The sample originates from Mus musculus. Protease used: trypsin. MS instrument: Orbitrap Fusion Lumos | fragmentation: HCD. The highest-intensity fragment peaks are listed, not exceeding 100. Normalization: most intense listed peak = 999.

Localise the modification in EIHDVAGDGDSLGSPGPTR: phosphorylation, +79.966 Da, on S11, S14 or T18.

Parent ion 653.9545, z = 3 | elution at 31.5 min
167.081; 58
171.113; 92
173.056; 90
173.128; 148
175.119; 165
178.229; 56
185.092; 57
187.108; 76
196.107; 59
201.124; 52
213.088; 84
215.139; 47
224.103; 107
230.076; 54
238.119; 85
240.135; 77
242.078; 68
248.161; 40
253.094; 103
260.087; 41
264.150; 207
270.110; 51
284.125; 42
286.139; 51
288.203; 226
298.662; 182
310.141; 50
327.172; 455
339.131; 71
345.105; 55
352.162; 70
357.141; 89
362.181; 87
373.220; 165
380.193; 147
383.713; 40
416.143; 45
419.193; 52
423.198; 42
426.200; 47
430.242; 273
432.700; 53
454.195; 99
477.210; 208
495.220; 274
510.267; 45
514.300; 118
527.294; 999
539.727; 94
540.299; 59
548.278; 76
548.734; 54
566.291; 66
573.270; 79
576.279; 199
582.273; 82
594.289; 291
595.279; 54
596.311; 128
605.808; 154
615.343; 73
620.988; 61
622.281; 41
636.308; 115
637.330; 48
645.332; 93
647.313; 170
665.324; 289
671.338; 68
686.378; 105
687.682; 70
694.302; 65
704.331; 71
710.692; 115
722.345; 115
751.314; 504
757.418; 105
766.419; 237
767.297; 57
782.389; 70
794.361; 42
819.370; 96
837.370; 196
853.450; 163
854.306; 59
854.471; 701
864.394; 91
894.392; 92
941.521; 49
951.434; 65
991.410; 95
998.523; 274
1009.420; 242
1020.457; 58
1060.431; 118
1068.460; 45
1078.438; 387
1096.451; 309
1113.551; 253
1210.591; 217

Ion(s) y7 at 751.314, y8 at 864.394 and b11 at 1096.451: match for S14, no match for S11. Judged by y5^2 at 264.150, y4 at 430.242 and y5 at 527.294, the fit is to S14 and not to T18. The peptide is EIHDVAGDGDSLGS(ph)PGPTR; the site is S14.

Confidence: very high, 99%
Labelled peaks: 527.294: y5 | 751.314: y7 | 327.172: y7-H3PO4^2 | 1078.438: b11-H2O | 1096.451: b11 | 594.289: b5 | 665.324: b6 | 495.220: b4 | 430.242: y4 | 1009.420: b10 | 766.419: y8-H3PO4 | 477.210: b4-H2O | 264.150: y5^2 | 576.279: b5-H2O | 837.370: b8 | 298.662: y6-H3PO4^2 | 647.313: b6-H2O | 175.119: y1 | 373.220: y3 | 853.450: y9-H3PO4 | 173.128: int SL-CO | 380.193: b3 | 596.311: y6-H3PO4 | 722.345: b7 | 253.094: int HD | 819.370: b8-H2O | 991.410: b10-H2O | 539.727: b11-H2O^2 | 171.113: int VA | 894.392: b9 | 864.394: y8 | 173.056: int GD | 362.181: b3-H2O | 339.131: y6-NH3^2 | 704.331: b7-H2O | 352.162: int HDV | 242.078: int GDS-H2O | 566.291: a5 | 694.302: y6 | 951.434: y9 | 345.105: int GDGD | 548.734: b11^2 | 230.076: int GDG | 432.700: y8^2 | 201.124: int SL | 419.193: b8^2 | 286.139: int DVA | 637.330: a6 | 215.139: a2 | 1068.460: a11 | 510.267: y5-NH3 | 423.198: int HDVA | 260.087: int GDS | 383.713: y8-H3PO4^2